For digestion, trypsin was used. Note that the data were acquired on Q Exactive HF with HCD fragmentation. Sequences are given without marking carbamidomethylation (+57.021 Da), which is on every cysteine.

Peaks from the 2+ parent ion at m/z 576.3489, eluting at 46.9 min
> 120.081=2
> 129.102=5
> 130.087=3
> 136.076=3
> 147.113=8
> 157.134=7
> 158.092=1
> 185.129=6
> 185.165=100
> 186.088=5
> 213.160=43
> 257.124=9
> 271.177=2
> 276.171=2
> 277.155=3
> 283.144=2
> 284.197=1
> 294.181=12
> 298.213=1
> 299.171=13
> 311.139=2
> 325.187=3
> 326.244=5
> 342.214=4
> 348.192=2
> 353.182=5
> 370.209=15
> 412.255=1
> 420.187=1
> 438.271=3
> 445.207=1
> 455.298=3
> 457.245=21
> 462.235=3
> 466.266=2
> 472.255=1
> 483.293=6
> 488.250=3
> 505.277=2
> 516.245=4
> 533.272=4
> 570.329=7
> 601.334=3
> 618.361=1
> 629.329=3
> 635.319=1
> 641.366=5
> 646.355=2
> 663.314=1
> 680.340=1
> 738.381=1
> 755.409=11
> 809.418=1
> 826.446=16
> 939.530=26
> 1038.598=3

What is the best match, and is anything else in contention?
{"LVLANALYFK": 0.99}

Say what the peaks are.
{"y1": 147.113, "y2": 294.181, "y3": 457.245, "y4": 570.329, "y5": 641.366, "y6": 755.409, "y7": 826.446, "y8": 939.530, "y9": 1038.598, "b2": 213.160, "b3": 326.244, "y1-H2O": 129.102, "y1-NH3": 130.087, "y2-H2O": 276.171, "y2-NH3": 277.155, "y6-NH3": 738.381, "y7-NH3": 809.418, "a2": 185.165, "LA-CO internal": 157.134, "AN-CO internal": 158.092, "LA internal": 185.129, "AN internal": 186.088, "ANA internal": 257.124, "YF-CO internal": 283.144, "VLA internal": 284.197, "LAN internal": 299.171, "YF internal": 311.139, "ALY internal": 348.192, "LANA internal": 370.209, "NALY internal": 462.235, "Imm-F": 120.081, "Imm-Y": 136.076}

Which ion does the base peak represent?
For m/z 185.165, the assignment is a2: the first 2 residues (LV), charge 1+, minus CO.